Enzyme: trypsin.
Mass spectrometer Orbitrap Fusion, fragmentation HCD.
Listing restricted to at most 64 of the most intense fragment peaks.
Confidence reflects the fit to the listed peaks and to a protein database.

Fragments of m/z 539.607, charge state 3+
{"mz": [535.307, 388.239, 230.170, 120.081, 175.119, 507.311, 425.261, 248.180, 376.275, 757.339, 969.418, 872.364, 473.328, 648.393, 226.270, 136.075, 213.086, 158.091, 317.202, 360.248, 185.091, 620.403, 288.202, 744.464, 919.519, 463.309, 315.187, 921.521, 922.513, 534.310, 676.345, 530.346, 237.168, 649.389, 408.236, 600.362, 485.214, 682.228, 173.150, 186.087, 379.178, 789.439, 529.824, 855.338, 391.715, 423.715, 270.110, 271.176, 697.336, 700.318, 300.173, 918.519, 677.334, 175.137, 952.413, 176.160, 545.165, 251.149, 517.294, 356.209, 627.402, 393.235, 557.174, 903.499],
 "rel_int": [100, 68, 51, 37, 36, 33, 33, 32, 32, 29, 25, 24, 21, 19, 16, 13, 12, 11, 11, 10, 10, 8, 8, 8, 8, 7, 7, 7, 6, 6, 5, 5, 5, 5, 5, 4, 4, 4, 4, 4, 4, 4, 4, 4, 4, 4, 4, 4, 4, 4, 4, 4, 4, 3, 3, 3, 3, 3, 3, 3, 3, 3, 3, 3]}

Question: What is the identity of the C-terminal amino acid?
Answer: That is arginine (R).

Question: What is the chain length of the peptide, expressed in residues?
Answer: Residues: 12.

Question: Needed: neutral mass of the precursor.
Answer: Neutral mass: 1615.799 Da; formula: (m/z − 1.00728) × 3.

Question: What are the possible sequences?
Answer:
- (+229.16)-SAFLPDGC(+57.02)DHLR | secure, 99%

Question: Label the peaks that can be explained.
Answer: 175.119 (y1) | 288.202 (y2) | 425.261 (y3) | 700.318 (y5) | 757.339 (y6) | 379.178 (y6^2) | 872.364 (y7) | 969.418 (y8) | 485.214 (y8^2) | 317.202 (b1) | 388.239 (b2) | 535.307 (b3) | 648.393 (b4) | 158.091 (y1-17) | 271.176 (y2-17) | 408.236 (y3-17) | 855.338 (y7-17) | 517.294 (b3-18) | 360.248 (a2) | 507.311 (a3) | 185.091 (internal PD-28) | 213.086 (internal PD) | 251.149 (internal HL) | 270.110 (internal PDG) | 545.165 (internal PDGC(+57.02)D) | 682.228 (internal PDGC(+57.02)DH) | 120.081 (imm F) | 230.170 (intact tag)

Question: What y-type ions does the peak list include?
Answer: y1, y2, y3, y5, y6, y7 and y8.

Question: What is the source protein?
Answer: Gem-associated protein 5 (GEMIN5, Q8TEQ6), residues 1248 to 1259.

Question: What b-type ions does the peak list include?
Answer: b1, b2, b3 and b4.